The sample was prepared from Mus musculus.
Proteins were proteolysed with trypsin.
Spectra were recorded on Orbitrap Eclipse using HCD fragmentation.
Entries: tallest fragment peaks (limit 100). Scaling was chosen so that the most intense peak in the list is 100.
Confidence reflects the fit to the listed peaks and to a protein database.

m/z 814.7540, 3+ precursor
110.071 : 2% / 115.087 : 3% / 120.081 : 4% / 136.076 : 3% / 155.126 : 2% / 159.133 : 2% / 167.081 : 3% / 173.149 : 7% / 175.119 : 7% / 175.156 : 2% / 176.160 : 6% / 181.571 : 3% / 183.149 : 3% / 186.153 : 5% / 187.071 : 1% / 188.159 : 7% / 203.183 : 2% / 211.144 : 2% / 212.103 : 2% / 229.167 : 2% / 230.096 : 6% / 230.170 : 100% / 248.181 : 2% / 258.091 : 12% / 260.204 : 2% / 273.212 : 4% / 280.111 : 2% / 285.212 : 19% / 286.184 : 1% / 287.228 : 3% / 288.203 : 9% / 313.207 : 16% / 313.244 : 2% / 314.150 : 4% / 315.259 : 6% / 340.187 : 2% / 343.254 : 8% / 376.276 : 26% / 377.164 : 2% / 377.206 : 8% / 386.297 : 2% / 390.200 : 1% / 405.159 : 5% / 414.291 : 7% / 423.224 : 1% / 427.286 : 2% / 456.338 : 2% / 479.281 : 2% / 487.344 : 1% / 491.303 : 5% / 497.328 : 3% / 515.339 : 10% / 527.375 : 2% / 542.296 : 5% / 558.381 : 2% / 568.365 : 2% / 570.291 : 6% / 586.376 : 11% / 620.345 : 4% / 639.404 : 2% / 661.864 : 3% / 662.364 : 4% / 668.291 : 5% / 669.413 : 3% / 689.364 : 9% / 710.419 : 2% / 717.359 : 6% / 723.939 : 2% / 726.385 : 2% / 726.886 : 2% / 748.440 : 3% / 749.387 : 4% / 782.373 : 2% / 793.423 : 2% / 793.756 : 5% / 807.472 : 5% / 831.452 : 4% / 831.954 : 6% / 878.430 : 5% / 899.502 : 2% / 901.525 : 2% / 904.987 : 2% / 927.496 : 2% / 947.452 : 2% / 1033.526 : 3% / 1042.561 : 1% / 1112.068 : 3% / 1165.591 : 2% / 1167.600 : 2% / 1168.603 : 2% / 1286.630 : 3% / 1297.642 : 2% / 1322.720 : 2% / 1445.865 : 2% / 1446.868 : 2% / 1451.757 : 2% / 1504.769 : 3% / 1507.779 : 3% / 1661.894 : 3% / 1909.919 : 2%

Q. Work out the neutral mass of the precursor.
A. 2441.240 Da, obtained as 3 × (m/z − 1.00728).

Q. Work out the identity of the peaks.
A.
376.276: y1 +K[+229.1629]
491.303: y2 +D
620.345: y3 +E
749.387: y4 +E
878.430: y5 +E
1322.720: y7 +SK[+229.1629]
661.864: y7++
1451.757: y8 +E
726.385: y8++
1661.894: y10 +PI
831.452: y10++
904.987: y11++ +F
1033.526: y13++ +PC[+57.0215]
377.206: b1 +[+229.1629]-M[+15.9949]
570.291: b3-CH4SO
717.359: b4-CH4SO
927.496: b6-CH4SO
793.423: precursor-CH4SO+++
120.081: immonium F
230.170: intact tag
726.886: y8++ isotope
793.756: precursor-CH4SO+++ isotope
831.954: y10++ isotope

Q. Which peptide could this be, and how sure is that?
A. [+229.1629]-M[+15.9949]PC[+57.0215]FPIESK[+229.1629]EEEDK[+229.1629]
Confidence: 0.99

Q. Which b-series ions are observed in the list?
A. b1.

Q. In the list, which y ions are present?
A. y1, y2, y3, y4, y5, y7, y8, y10, y11 and y13.

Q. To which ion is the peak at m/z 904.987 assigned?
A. m/z 904.987 is assigned as y11++, that is, the last 11 residues (FPIESKEEEDK), charge 2+.

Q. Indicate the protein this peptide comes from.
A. Microtubule-associated protein 2 (Map2, P20357), residues 757 to 770.